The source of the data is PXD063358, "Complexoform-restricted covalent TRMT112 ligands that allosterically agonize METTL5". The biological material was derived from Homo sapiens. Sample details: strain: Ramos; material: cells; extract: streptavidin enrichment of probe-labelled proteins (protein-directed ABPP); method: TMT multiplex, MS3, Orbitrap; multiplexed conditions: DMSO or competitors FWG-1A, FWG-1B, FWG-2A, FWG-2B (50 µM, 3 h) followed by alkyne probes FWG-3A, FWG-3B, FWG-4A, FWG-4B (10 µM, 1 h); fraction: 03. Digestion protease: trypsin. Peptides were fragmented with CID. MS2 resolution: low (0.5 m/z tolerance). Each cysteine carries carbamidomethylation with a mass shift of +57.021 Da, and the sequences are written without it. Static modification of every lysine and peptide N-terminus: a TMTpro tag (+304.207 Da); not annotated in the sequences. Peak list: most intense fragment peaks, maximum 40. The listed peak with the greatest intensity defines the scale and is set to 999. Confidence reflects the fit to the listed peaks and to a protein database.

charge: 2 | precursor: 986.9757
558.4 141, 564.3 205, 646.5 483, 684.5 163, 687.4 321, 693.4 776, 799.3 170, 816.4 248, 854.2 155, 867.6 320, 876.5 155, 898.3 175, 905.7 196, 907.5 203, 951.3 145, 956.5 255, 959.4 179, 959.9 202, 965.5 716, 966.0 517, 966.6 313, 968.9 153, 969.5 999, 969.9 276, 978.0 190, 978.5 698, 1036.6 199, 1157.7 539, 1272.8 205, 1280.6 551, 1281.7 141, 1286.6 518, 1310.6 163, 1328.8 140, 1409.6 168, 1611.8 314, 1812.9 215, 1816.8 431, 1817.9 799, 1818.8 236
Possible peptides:
- GPVEGYEEN[Deamidated]EEFLR, 99%
Formula: C81[13C]7H130N18[15N]2O31; Monoisotopic mass: 1971.9386 Da; Precursor mass error: -0.9 ppm; Matched intensity: 29%; Bonds covered: 7 of 13; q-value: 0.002; Taxon: Homo sapiens; Measured neutral mass: 1971.937 Da; Order not fixed by the main ion series: P2-V3, G5-Y6, E8-N9, E11-R14
Peaks accounted for:
558.4 141 "b3", 564.3 205 "y4", 646.5 483 "unassigned", 684.5 163 "unassigned", 687.4 321 "b4", 693.4 776 "y5", 799.3 170 "unassigned", 816.4 248 "unassigned", 854.2 155 "unassigned", 867.6 320 "unassigned", 876.5 155 "unassigned", 898.3 175 "unassigned", 905.7 196 "unassigned", 907.5 203 "b6", 951.3 145 "unassigned", 956.5 255 "unassigned", 959.4 179 "unassigned", 959.9 202 "unassigned", 965.5 716 "unassigned", 966.0 517 "unassigned", 966.6 313 "unassigned", 968.9 153 "unassigned", 969.5 999 "unassigned", 969.9 276 "unassigned", 978.0 190 "parent-H2O^2", 978.5 698 "unassigned", 1036.6 199 "b7", 1157.7 539 "unassigned", 1272.8 205 "unassigned", 1280.6 551 "b9", 1281.7 141 "b9 M+1", 1286.6 518 "y10", 1310.6 163 "unassigned", 1328.8 140 "unassigned", 1409.6 168 "b10", 1611.8 314 "y13", 1812.9 215 "unassigned", 1816.8 431 "unassigned", 1817.9 799 "unassigned", 1818.8 236 "unassigned"